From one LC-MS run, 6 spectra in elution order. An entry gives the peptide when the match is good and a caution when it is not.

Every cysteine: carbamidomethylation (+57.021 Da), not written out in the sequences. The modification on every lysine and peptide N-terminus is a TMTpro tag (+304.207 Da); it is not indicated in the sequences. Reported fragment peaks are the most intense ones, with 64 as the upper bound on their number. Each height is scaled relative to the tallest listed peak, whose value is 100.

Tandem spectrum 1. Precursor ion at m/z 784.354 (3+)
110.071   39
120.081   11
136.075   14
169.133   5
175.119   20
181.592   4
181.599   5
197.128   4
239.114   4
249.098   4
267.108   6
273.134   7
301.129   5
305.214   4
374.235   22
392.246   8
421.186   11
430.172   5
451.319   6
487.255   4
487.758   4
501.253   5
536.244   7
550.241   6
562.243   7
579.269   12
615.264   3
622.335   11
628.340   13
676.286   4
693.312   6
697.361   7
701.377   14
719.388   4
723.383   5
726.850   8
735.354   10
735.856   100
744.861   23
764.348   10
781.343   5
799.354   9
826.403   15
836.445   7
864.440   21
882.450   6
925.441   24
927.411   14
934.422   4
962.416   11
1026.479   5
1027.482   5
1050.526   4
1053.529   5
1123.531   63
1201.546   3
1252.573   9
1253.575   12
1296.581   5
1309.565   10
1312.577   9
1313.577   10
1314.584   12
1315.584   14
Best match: S(ph)PTEYHEPVYANPFCR
Estimated probability: 0.75
Lower-ranked matches: SPT(ph)EYHEPVYANPFCR, probability 0.25
These differ only in where the modification sits.
Identified fragments (first sequence): 110.071 imm(H); 120.081 imm(F); 136.075 imm(Y); 175.119 y1; 305.214 intact tag; 430.172 EYH internal; 501.253 b6-98^2; 550.241 b6^2; 562.243 y4-17; 579.269 y4; 676.286 y5-17; 693.312 y5; 701.377 b4-98; 764.348 y6; 781.343 b4-18; 799.354 b4; 864.440 b5-98; 927.411 y7; 934.422 a5; 962.416 b5; 1026.479 y8; 1027.482 y8 13C; 1123.531 y9; 1252.573 y10; 1253.575 y10 13C

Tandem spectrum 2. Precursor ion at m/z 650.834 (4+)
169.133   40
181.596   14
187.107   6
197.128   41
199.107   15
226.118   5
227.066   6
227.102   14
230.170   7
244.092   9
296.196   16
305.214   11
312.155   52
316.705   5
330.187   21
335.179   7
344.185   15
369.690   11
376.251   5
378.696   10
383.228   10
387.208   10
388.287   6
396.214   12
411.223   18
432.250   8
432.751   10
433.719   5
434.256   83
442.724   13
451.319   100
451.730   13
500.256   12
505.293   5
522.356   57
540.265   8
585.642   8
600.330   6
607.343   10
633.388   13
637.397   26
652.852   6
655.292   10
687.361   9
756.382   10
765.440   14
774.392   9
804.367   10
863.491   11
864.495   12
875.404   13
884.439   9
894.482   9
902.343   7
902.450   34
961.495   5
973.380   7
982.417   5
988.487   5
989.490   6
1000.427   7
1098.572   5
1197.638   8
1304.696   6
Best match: EPS(ph)SSQPVVPVDVEDQAK selected as M+1
Estimated probability: 0.60
Lower-ranked matches: EPSS(ph)SQPVVPVDVEDQAK selected as M+1, probability 0.35
These differ only in where the modification sits.
Identified fragments (first sequence): 169.133 PV-28 internal; 197.128 PV internal; 226.118 QP internal; 244.092 DQ internal; 296.196 PVV internal; 305.214 intact tag; 312.155 PVD internal; 383.228 y4^2; 411.223 VPVD internal; 434.256 b1; 451.319 y1; 522.356 y2; 540.265 PVDVE internal; 600.330 b3-98; 607.343 PVVPVD internal; 633.388 y3-17; 652.852 y9^2; 655.292 PVDVED internal; 687.361 b4-98; 765.440 y4; 774.392 b5-98; 894.482 y5; 902.450 b6-98; 982.417 b6-18; 1000.427 b6; 1098.572 b8-98; 1197.638 b9-98; 1304.696 y9

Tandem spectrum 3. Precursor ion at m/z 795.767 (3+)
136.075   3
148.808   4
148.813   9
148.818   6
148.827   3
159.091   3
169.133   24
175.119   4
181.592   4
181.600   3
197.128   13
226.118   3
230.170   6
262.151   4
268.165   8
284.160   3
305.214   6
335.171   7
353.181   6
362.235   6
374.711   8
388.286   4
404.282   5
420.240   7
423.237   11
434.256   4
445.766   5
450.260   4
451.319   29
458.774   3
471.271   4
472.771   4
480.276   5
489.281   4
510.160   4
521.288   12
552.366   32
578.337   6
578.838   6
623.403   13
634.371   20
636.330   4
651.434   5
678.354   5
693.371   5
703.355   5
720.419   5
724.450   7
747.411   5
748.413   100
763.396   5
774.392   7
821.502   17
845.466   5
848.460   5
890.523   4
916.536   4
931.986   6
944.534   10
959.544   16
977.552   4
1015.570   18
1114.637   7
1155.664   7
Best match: DTLNPVAVPVSS(ph)PTATK
Estimated probability: 0.95
Identified fragments: 169.133 PV-28 internal; 197.128 PV internal; 268.165 PVA internal; 284.160 PVS internal; 305.214 intact tag; 420.240 b1; 445.766 y6-98^2; 451.319 y1; 489.281 y7-98^2; 521.288 b2; 552.366 y2; 623.403 y3; 634.371 b3; 636.330 y9^2; 720.419 a4; 724.450 y4; 748.413 b4; 821.502 y5; 845.466 b5; 890.523 y6-98; 916.536 a6; 944.534 b6; 977.552 y7-98; 1015.570 b7; 1114.637 b8

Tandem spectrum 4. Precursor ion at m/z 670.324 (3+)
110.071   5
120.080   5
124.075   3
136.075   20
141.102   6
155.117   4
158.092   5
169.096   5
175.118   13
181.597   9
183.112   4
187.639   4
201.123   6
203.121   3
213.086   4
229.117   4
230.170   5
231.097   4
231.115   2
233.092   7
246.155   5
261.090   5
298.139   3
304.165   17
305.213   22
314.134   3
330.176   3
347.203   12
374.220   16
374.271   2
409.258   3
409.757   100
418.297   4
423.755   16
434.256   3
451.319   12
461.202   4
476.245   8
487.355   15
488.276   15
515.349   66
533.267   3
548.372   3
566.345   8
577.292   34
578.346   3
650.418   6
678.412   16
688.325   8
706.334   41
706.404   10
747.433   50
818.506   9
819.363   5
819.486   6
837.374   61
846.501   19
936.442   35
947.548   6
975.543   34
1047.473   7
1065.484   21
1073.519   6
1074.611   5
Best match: PLYS(ph)VEVMETETAR
Estimated probability: 0.99
Identified fragments: 136.075 imm(Y); 158.092 y1-17; 175.118 y1; 201.123 VE-28 internal; 203.121 VM-28 internal; 213.086 ET-18 internal; 229.117 VE internal; 231.097 ET internal; 231.115 VM internal; 246.155 y2; 261.090 ME internal; 305.213 intact tag; 330.176 y3-17; 347.203 y3; 374.271 a1; 461.202 VMET internal; 476.245 y4; 487.355 a2; 515.349 b2; 577.292 y5; 650.418 a3; 678.412 b3; 688.325 y6-18; 706.334 y6; 747.433 b4-98; 819.363 y7-18; 837.374 y7; 846.501 b5-98; 936.442 y8; 975.543 b6-98; 1047.473 y9-18; 1065.484 y9; 1073.519 b6; 1074.611 b7-98

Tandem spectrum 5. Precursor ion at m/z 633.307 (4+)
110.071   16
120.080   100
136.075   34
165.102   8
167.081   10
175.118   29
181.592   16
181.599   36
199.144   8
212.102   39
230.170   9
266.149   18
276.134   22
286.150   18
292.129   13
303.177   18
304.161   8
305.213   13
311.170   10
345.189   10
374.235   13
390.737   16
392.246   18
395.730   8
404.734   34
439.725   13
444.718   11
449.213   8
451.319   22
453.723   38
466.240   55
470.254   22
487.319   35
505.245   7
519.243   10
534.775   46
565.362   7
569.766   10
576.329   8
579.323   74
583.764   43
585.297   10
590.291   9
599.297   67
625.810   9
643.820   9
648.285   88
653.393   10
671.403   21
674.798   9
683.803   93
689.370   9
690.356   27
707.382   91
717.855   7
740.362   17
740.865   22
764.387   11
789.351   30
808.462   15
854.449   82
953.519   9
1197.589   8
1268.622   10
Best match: S(ph)LPSHMEEAPNVFQLYQR
Estimated probability: 0.80
Lower-ranked matches: SLPS(ph)HMEEAPNVFQLYQR, probability 0.15
These differ only in where the modification sits.
Identified fragments (first sequence): 110.071 imm(H); 120.080 imm(F); 136.075 imm(Y); 175.118 y1; 212.102 PN internal; 276.134 FQ internal; 286.150 y2-17; 292.129 YQ internal; 303.177 y2; 305.213 intact tag; 311.170 PNV internal; 404.734 b5-98^2; 444.718 b5-18^2; 449.213 y3-17; 453.723 b5^2; 466.240 y3; 470.254 b6-98^2; 487.319 b2-98; 519.243 b6^2; 534.775 b7-98^2; 579.323 y4; 583.764 b7^2; 585.297 b2; 599.297 b8-98^2; 648.285 b8^2; 671.403 b4-98; 674.798 b9-18^2; 683.803 b9^2; 690.356 y5-17; 707.382 y5; 740.362 b11-98^2; 740.865 b11-98^2 13C; 789.351 b11^2; 808.462 b5-98; 854.449 y6; 953.519 y7; 1197.589 b8-98; 1268.622 b9-98

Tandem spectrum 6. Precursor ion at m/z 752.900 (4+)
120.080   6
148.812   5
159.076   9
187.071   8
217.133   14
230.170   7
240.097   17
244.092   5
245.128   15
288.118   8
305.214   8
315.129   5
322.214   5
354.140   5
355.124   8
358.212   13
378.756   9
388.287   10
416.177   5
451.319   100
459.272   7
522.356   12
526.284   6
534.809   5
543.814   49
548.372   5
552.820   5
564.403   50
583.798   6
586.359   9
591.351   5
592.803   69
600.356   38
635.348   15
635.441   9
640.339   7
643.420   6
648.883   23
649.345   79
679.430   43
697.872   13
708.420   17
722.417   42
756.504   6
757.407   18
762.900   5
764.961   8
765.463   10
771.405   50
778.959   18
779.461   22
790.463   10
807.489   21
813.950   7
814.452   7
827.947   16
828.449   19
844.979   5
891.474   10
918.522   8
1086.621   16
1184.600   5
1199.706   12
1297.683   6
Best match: RLS(ph)LSQDLPFLMTGEQQDLK selected as M+1
Estimated probability: 0.98
Identified fragments: 120.080 imm(F); 159.076 TG internal; 187.071 GE internal; 217.133 PF-28 internal; 244.092 QD internal; 245.128 PF internal; 288.118 TGE internal; 305.214 intact tag; 315.129 GEQ internal; 322.214 b3-98^2; 358.212 LPF internal; 378.756 b4-98^2; 416.177 TGEQ internal; 451.319 y1; 459.272 y5-18^2; 526.284 b6-18^2; 543.814 b7-98^2; 564.403 y2; 583.798 b7-18^2; 592.803 b7^2; 600.356 b8-98^2; 640.339 b8-18^2; 643.420 b3-98; 648.883 b9-98^2; 649.345 b8^2; 679.430 y3; 697.872 b9^2; 722.417 b10-98^2; 756.504 b4-98; 771.405 b10^2; 778.959 b11-98^2; 779.461 b11-98^2 13C; 790.463 y4-17; 807.489 y4; 827.947 b11^2; 828.449 b11^2 13C; 918.522 y5-17; 1086.621 b7-98; 1184.600 b7; 1199.706 b8-98; 1297.683 b8

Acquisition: Sample from Mus musculus. The sample: strain: Collaborative Cross strains (mixed in multiplex); material: heart; treatment: fasted 6 hours; extract: Fe-NTA phosphopeptide enrichment; multiplexed samples: male and female mice of 58 Collaborative Cross strains plus pooled reference. Enzyme: trypsin. Fragmentation mode: HCD.